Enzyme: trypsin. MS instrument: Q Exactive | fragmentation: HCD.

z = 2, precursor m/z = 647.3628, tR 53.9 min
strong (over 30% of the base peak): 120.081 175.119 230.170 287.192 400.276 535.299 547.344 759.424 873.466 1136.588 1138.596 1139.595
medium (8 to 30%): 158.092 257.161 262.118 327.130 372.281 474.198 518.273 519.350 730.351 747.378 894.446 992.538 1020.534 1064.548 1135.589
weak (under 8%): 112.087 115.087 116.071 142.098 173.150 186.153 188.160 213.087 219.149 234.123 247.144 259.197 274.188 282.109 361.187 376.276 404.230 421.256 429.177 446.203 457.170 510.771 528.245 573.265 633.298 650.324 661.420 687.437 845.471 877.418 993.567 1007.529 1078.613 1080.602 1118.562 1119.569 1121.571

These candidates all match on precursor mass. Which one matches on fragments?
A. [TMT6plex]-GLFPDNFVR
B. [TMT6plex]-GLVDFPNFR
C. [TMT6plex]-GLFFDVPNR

Pick A, [TMT6plex]-GLFPDNFVR. For the b and y ions, the match counts are 14 for A, 5 for B and 7 for C.

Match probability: 99%
Identified fragments: 175.119 y1; 274.188 y2; 421.256 y3; 535.299 y4; 650.324 y5; 747.378 y6; 894.446 y7; 1007.529 y8; 287.192 b1; 400.276 b2; 547.344 b3; 759.424 b5; 873.466 b6; 1020.534 b7; 158.092 y1-NH3; 257.161 y2-NH3; 404.230 y3-NH3; 518.273 y4-NH3; 633.298 y5-NH3; 730.351 y6-NH3; 877.418 y7-NH3; 259.197 a1; 372.281 a2; 519.350 a3; 845.471 a6; 992.538 a7; 213.087 PD internal; 219.149 FV-CO internal; 234.123 NF-CO internal; 247.144 FV internal; 262.118 NF internal; 327.130 PDN internal; 361.187 NFV internal; 474.198 FPDN internal; 573.265 PDNFV internal; 112.087 R-NH3 immonium; 120.081 F immonium; 230.170 intact tag